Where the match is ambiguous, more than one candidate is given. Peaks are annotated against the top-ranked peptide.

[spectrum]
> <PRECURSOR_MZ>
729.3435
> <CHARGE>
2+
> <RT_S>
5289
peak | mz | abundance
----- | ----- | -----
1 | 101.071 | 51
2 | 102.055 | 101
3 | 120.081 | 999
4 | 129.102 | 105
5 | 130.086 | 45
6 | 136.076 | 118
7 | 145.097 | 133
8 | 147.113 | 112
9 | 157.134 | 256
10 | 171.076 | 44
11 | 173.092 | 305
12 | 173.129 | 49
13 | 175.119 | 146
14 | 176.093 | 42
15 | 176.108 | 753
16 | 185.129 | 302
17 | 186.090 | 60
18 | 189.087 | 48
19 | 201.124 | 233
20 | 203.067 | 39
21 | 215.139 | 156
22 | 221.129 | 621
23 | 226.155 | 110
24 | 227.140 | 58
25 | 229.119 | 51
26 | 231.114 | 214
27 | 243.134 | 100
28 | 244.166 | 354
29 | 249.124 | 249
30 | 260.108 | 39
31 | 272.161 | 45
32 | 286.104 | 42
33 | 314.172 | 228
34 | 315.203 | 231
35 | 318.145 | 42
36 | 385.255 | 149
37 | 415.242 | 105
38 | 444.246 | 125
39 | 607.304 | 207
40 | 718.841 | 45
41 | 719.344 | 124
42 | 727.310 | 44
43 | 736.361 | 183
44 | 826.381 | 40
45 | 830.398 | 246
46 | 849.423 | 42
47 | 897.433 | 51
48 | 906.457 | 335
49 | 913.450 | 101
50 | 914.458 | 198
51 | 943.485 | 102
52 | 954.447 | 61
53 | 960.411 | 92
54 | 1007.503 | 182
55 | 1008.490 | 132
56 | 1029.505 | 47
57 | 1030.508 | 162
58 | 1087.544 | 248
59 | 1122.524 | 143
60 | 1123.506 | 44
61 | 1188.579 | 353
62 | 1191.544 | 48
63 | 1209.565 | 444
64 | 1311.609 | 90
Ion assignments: immonium F 120.08; a2 221.13; y11 1209.57; y2 244.17; y8 906.46; b2 249.12; y3 315.20; b2-H2O 231.11; y5 607.30; y9 1007.50; int. LE-CO 215.14; y10 1122.52; y4 444.25; immonium Y 136.08; y1 147.11; y2-H2O 226.16; y1-H2O 129.10; immonium E 102.06; int. LE 243.13; y2-NH3 227.14; y11-H2O 1191.54; int. TS 189.09; int. TGL 272.16; y1-NH3 130.09; int. TS-H2O 171.08; b3-H2O 318.15; int. SD 203.07
Interpretation: FTSDTGLEYEAPK
Match confidence: high
Mods: none; Precursor mass error: +0.2 ppm; Bond coverage: 9 of 12; Protein match: DNA (cytosine-5)-methyltransferase 3B (DNMT3B, Q9UBC3); Organism: Homo sapiens; Neutral mass: 1456.672 Da; Order not shown by the fragments: F1-T2, G6-E8

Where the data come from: Source organism: Homo sapiens. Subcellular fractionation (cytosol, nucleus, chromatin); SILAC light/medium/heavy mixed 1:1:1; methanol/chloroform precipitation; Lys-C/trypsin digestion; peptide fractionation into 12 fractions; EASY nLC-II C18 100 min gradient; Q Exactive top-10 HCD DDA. Sample conditions: material: cultured cells; method: SILAC triplex (light, medium, heavy), Q Exactive HCD DDA; mixed cell types: embryonic stem cells, embryonic stem cell-derived MSC, bone marrow-derived MSC; extract: chromatin-bound protein fraction; fraction: 1. Precursor fragmentation: HCD.